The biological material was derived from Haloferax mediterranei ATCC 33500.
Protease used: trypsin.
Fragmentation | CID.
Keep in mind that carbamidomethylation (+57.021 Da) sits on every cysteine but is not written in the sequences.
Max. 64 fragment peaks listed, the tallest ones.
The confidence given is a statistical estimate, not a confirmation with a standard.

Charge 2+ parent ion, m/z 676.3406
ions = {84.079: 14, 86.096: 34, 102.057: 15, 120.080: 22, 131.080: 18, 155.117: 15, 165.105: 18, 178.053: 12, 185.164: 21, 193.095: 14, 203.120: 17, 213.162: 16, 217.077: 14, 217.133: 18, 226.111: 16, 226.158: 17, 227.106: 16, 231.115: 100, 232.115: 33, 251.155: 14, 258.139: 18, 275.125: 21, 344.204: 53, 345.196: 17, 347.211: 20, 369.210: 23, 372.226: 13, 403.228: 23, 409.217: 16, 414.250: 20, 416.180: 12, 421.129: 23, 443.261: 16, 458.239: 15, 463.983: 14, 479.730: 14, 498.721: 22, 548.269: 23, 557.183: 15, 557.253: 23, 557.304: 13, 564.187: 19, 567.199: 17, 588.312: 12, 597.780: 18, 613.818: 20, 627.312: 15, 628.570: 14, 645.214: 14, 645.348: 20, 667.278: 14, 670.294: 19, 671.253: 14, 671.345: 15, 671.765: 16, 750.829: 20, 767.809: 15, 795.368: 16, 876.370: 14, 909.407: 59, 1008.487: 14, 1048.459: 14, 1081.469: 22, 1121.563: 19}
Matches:
#1 VMLVNGDGYVER [65%]
#2 none of these [35%]
Neutral mass: 1350.667 Da
Annotation:
86.096: imm. L/I
203.120: a2
231.115: b2
344.204: b3
403.228: y3
443.261: b4
557.304: b5
795.368: y7
909.407: y8
1008.487: y9
1121.563: y10